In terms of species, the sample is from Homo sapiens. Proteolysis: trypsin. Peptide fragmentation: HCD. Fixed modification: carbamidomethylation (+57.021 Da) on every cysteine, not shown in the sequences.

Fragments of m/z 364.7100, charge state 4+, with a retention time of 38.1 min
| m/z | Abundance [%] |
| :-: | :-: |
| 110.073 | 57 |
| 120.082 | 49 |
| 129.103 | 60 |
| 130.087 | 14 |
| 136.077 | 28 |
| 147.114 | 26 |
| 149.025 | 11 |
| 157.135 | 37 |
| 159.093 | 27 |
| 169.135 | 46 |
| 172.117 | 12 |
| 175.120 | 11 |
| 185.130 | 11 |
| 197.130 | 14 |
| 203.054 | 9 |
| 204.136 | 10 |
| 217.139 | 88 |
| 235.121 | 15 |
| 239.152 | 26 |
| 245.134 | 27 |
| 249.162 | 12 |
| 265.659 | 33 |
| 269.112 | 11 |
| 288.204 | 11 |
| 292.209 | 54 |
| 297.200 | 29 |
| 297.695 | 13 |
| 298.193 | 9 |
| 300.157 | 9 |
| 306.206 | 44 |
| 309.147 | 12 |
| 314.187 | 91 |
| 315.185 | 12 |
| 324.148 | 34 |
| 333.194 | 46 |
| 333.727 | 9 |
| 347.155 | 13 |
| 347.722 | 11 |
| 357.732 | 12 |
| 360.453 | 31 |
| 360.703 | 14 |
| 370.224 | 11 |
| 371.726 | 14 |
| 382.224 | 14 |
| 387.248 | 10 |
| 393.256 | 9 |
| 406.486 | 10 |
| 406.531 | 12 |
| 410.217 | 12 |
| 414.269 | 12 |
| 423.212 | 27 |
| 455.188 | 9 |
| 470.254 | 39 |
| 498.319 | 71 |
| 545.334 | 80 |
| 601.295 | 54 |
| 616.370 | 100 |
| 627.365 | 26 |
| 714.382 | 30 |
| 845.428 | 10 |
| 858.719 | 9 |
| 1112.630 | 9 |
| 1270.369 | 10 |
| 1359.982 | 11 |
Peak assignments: 147.114 [y1]; 333.194 [y2]; 470.254 [y3]; 601.295 [y4]; 714.382 [y5]; 845.428 [y6]; 423.212 [y6++]; 370.224 [b3]; 498.319 [b4]; 306.206 [b5++]; 371.726 [b6++]; 129.103 [y1-H2O]; 130.087 [y1-NH3]; 315.185 [y2-H2O]; 239.152 [b2-NH3]; 297.200 [b5-H2O++]; 297.695 [b5-NH3++]; 360.453 [p-NH3++++]; 455.188 [int(MHW)]; 110.073 [imm H]; 159.093 [imm W]; 360.703 [p-NH3++++ 13C]
Putative peptide: VRNKLMIMHWK
Match confidence: 99%
Close rivals: none found
Modifications: none
Chemical formula: C66H110N20O13S2
Calculated mass: 1454.8003 Da
Mass error: +7.3 ppm
Intensity explained: 40%